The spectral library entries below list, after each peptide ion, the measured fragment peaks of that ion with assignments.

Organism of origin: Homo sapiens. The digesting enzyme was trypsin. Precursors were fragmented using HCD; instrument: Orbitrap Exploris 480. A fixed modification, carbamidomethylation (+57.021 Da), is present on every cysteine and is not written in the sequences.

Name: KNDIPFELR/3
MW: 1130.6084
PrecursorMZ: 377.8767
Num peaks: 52
120.081 98 imm(F)
129.102 26
130.085 8
136.076 23
143.118 12
147.113 12
158.092 23 y1-17
169.134 15
173.128 9
175.118 46 y1
197.128 13
197.165 10
201.123 10
213.621 12
217.134 18
219.133 12
222.134 22
226.119 8 b2-17
230.078 10 ND internal
243.143 12 b2
253.166 8
255.122 22
271.176 15 y2-17
277.116 10 FE internal
288.202 100 y2
295.142 9
315.142 13
331.187 36 y5^2
340.160 11 b3-18
341.145 20 b3-17
343.161 8 NDI internal
358.171 52 b3
374.168 8 PFE internal
375.198 17
399.236 16 y3-18
401.287 15
417.246 80 y3
418.242 9
426.242 14
443.261 13 a4
453.247 8 b4-18
454.229 21 b4-17
455.224 15
471.255 51 b4
478.419 7
548.358 9
558.300 15
564.315 88 y4
568.319 8
641.379 16
661.365 58 y5
688.083 7
Assignment confidence: 99%

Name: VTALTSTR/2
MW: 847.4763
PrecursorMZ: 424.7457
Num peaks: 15
110.071 27
120.081 28
147.113 21
173.129 46 a2
175.120 57 y1
183.113 33 b2-18
201.124 30 b2
222.115 79
254.149 44 b3-18
268.096 20
309.070 35
464.246 37 y4
577.323 40 y5
648.370 100 y6
749.411 41 y7
Assignment confidence: 99%